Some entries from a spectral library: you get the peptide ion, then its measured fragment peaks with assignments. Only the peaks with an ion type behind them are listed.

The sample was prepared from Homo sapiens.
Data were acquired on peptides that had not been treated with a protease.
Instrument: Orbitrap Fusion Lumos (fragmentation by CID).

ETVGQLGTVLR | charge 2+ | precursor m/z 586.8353
285.156 87 "internal VGQ";
288.203 224 "y2";
369.175 71 "b4-18";
387.271 88 "y3";
471.791 176 "y9^2+";
488.318 98 "y4";
497.234 297 "b5-18";
527.330 216 "y5-18";
545.340 1000 "y5";
610.319 537 "b6-18";
628.329 65 "b6";
658.425 602 "y6";
843.504 270 "y8";
942.574 78 "y9"
P(correct): 0.99